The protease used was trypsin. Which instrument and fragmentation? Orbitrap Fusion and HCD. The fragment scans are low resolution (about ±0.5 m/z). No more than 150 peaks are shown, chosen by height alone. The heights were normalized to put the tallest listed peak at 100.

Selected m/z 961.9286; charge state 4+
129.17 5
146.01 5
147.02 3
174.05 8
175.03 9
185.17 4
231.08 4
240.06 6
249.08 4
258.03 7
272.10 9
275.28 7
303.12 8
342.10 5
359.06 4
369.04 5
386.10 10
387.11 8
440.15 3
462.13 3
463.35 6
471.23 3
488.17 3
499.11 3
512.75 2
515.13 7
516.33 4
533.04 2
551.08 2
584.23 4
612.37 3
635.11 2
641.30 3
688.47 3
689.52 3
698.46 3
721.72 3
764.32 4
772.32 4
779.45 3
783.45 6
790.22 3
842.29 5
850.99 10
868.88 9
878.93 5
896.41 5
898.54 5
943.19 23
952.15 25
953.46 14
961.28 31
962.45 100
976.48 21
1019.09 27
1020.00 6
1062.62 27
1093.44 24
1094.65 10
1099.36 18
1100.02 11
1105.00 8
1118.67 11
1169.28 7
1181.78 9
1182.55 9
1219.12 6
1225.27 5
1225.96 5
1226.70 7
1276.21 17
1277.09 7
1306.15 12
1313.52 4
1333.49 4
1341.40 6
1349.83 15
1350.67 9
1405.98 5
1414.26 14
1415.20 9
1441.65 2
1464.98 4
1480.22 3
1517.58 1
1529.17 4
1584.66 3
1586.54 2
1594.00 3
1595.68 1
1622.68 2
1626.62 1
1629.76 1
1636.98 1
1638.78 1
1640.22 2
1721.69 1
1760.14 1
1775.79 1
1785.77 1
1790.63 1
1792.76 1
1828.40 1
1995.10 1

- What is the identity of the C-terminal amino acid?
  It is arginine (R).

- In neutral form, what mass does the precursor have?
  Subtract 1.00728 from the m/z and multiply the result by 4: 3843.685 Da.

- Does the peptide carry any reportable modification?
  Yes (acetylation on the N-terminus).

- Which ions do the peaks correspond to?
  - y1 +R, 175.03
- y9^2+, 584.23
- y16^3+, 641.30
- y20^3+, 779.45
- y21^2+ +N, 1225.96
- y22^2+ +T, 1276.21
- y23^2+ +F, 1349.83
- y24^2+ +E, 1414.26
- y24^3+, 943.19
- y25^3+ +V, 976.48
- y26^3+ +E, 1019.09
- y27^3+ +E, 1062.62
- y28^3+ +Q, 1105.00
- b1 +[+42.0106]-M, 174.05
- b4 +ETE, 533.04
- b6 +QE, 790.22
- b11^2+, 698.46
- y16-18^3+, 635.11
- b3-18, 386.10
- b4-18, 515.13
- b6-18, 772.32
- b14-18, 1721.69
- b15-18, 1792.76
- a1, 146.01

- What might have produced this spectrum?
  [+42.0106]-METEQEEVEFTNTEANGKRPAEDMEEEQAFKR (confidence 0.99)

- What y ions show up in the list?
  y1, y9, y16, y20, y21, y22, y23, y24, y25, y26, y27 and y28.

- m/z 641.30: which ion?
  The signal at m/z 641.30 is annotated y16^3+: the last 16 residues (GKRPAEDMEEEQAFKR), charge 3+.

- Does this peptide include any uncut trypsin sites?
  The number of missed sites is 2: after K18 and K31.

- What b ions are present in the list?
  b1, b4, b6 and b11.